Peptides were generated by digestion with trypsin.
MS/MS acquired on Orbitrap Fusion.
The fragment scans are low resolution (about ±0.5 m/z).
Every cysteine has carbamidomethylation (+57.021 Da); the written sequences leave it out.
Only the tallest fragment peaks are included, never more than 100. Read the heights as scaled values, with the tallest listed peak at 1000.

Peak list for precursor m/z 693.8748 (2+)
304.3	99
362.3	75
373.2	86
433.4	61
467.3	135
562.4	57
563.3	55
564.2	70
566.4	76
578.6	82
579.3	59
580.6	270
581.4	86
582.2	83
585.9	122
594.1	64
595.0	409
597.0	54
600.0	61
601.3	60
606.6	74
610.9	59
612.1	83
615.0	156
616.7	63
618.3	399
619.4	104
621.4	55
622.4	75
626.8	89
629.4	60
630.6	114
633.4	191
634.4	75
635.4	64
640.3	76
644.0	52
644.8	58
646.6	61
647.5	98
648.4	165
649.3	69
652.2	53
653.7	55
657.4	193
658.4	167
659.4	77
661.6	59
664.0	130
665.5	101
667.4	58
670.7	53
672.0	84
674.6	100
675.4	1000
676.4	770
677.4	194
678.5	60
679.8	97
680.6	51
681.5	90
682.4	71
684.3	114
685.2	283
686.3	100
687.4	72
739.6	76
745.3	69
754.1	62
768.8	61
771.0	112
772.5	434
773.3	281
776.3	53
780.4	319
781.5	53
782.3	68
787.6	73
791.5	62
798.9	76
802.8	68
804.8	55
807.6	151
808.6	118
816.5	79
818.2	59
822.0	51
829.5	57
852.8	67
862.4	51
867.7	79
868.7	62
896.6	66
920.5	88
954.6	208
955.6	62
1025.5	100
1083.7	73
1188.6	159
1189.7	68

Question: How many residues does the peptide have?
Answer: Length: 11 residues.

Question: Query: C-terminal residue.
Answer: R, arginine.

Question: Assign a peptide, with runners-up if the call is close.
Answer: VVYAFLNLYER
Conf.: 0.99
Alternatives: none

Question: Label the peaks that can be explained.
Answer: {"y(2)": 304.3, "b(3)": 362.3, "b(4)": 433.4, "y(3)": 467.3, "y(4) or b(5)": 580.6, "y(9)++": 595.0, "b(6)-H2O": 675.4, "precursor-H2O++": 685.2, "y(6) or b(7)": 807.6, "b(8)": 920.5, "y(7)": 954.6, "y(7) isotope": 955.6, "y(8)": 1025.5, "b(9)": 1083.7, "y(9)": 1188.6, "y(9) isotope": 1189.7}